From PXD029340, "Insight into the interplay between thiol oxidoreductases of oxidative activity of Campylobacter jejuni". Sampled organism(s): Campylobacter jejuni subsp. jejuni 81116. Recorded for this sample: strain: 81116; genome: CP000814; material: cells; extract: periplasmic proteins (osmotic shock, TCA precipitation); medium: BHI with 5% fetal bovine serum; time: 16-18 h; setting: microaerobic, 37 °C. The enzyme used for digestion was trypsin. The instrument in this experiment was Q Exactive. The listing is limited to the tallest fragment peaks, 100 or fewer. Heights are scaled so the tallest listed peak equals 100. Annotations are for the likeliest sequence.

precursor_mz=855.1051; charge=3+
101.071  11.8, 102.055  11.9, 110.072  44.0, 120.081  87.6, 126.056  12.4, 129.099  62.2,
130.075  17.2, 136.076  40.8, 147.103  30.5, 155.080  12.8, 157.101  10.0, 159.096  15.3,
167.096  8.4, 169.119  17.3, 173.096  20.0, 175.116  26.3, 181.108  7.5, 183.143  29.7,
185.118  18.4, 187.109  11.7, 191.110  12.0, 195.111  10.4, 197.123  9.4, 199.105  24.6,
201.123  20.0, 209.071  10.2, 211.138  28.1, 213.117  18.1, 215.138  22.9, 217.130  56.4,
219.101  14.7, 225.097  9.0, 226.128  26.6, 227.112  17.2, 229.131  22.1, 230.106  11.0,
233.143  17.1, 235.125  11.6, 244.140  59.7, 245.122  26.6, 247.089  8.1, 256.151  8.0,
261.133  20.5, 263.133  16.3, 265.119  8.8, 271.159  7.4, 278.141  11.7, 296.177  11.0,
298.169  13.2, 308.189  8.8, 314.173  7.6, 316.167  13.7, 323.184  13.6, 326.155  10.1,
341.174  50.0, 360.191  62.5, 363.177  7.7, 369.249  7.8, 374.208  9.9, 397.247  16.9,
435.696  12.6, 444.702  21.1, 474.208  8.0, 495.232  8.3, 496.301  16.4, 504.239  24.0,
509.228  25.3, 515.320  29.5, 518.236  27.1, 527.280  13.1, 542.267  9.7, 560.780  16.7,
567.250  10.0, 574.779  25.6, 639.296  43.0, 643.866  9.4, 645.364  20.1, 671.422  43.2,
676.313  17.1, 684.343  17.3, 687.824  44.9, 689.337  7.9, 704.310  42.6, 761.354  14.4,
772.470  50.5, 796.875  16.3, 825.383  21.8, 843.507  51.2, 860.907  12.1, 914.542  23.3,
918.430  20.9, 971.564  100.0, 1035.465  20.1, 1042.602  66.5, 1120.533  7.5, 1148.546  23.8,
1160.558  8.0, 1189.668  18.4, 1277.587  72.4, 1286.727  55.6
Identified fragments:
- 175.116: y1 +R
- 671.422: y7
- 772.470: y8 +T
- 843.507: y9 +A
- 914.542: y10 +A
- 971.564: y11 +G
- 1042.602: y12 +A
- 1189.668: y13 +F
- 1286.727: y14 +P
- 643.866: y14^2
- 227.112: b4^2
- 567.250: b5 +N
- 704.310: b6 +H
- 444.702: b8^2 +PS
- 1035.465: b9 +F
- 518.236: b9^2
- 1148.546: b10 +I
- 574.779: b10^2
- 1277.587: b11 +E
- 639.296: b11^2
- 687.824: b12^2 +P
- 761.354: b13^2 +F
- 796.875: b14^2 +A
- 825.383: b15^2 +G
- 860.907: b16^2 +A
- 435.696: b8-H2O^2
- 509.228: b9-H2O^2
- 201.123: a2
- 676.313: a6
- 225.097: internal SH
- 316.167: internal PFA
- 102.055: imm. E
- 110.072: imm. H
- 120.081: imm. F
Match: VESHNHPSFIEPFAGAATGVGGILR
Assignment confidence: very high, 99%
Matched intensity: 47%; Bonds covered: 15 of 24; Stretches of unproven order: V1-H4, P7-S8, G19-L24